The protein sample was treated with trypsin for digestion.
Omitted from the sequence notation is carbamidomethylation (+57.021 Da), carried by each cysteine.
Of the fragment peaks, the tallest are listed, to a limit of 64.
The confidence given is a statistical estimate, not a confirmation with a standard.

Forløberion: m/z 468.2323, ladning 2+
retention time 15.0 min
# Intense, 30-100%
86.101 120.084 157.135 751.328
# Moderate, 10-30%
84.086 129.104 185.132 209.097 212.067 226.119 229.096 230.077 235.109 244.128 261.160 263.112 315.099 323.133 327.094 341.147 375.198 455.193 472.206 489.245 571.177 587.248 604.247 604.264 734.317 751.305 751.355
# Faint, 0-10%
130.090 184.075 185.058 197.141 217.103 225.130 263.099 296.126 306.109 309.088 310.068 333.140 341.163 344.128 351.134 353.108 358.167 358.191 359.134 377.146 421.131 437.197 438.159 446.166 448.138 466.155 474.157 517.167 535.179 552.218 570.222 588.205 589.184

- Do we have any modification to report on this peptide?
  No reportable modification.

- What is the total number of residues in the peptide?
  Its length is 8 residues.

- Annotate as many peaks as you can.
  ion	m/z
y2 +NK	261.160
y3 +N	375.198
y4 +N	489.245
y5 +D	604.264
y6 +F	751.328
b2 +AI	185.132
y1-H2O	129.104
y2-NH3	244.128
y3-NH3	358.167
y5-NH3	587.248
y6-NH3	734.317
a2	157.135
FDN internal	377.146

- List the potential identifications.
  AIFDNNNK, high

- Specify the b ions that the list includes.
  b2.

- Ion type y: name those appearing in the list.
  y2, y3, y4, y5 and y6.

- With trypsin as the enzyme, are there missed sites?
  No site was missed.

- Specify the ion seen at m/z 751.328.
  m/z 751.328 is y6: the last 6 residues (FDNNNK), charge 1+.